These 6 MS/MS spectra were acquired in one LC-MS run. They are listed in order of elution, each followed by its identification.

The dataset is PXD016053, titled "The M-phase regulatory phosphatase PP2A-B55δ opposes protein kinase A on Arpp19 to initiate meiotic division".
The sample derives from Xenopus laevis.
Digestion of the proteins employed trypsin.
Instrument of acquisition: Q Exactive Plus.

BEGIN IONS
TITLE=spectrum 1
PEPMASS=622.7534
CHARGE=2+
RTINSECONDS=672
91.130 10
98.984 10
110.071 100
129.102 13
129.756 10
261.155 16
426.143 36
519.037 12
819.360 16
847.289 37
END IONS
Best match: (+42.01)-MDHYEEHNK [90%]
Fragment annotation: 110.071 imm. H, 129.102 y_1-H2O, 261.155 y_2, 426.143 b_3, 819.360 y_6, 847.289 b_6

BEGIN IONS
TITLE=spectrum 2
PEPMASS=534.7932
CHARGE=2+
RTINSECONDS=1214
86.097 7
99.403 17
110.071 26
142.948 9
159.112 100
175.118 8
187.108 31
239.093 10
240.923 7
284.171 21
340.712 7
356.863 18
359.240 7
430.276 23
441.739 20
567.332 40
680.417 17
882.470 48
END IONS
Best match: SVSDLHAALR [99%]
Fragment annotation: 86.097 imm. L/I, 110.071 imm. H, 159.112 a_2, 175.118 y_1, 187.108 b_2, 284.171 y_5++, 340.712 y_6++, 359.240 y_3, 430.276 y_4, 441.739 y_8++, 567.332 y_5, 680.417 y_6, 882.470 y_8

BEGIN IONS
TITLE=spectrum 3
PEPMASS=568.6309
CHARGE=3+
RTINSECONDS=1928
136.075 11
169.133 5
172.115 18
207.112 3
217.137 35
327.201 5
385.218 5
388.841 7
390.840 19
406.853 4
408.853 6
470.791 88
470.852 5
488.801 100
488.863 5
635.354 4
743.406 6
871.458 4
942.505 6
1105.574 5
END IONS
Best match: MLTGPVYAQSSALTHK [90%]
Fragment annotation: 136.075 imm. Y, 217.137 a_2, 385.218 y_3, 743.406 y_7, 871.458 y_8, 942.505 y_9, 1105.574 y_10

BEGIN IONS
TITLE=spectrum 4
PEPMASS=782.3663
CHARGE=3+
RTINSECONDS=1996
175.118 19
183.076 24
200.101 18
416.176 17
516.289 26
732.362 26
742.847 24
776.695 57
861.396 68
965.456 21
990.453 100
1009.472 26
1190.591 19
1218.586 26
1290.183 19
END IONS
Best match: (+42.01)-SAQSQIRQNYHEESEAGVNR [90%]
Fragment annotation: 175.118 y_1, 183.076 b_2-H2O, 200.101 internal AQ, 416.176 b_4, 516.289 y_5, 732.362 y_7, 742.847 b_12++, 776.695 p-NH3+++, 861.396 y_8, 965.456 y_16++, 990.453 y_9, 1190.591 a_10, 1218.586 b_10

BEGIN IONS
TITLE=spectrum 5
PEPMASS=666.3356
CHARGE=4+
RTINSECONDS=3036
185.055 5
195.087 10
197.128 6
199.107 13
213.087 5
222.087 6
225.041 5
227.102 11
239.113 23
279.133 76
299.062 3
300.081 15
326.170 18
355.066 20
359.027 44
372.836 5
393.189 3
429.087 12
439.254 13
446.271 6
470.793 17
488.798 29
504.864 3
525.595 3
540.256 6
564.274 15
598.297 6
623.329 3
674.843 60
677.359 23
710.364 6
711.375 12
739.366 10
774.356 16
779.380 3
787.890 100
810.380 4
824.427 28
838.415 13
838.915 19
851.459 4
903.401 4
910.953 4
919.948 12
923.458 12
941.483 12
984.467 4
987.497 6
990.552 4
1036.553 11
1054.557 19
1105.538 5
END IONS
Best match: THPVEIFYTPEPERDYLEASIR [90%]
Fragment annotation: 197.128 internal PV, 199.107 internal TP, 227.102 internal PE, 239.113 b_2, 326.170 internal PVE, 439.254 internal PVEI, 446.271 y_4, 525.595 y_13+++, 564.274 b_5, 674.843 y_11++, 677.359 b_6, 739.366 y_12++, 779.380 y_13-NH3++, 787.890 y_13++, 824.427 b_7, 838.415 y_14++, 838.915 y_14++ iso1, 851.459 y_7, 919.948 y_15++, 984.467 y_16-H2O++, 987.497 b_8, 1105.538 y_18-H2O++

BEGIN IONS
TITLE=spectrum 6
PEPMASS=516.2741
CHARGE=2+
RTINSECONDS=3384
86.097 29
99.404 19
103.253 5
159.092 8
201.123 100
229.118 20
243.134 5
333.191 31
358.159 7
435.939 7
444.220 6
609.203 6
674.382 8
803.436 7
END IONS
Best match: DLEVLEWK [90%]
Fragment annotation: 86.097 imm. L/I, 159.092 imm. W, 201.123 a_2, 229.118 b_2, 243.134 internal LE, 333.191 y_2, 358.159 b_3, 444.220 y_3-H2O, 674.382 y_5, 803.436 y_6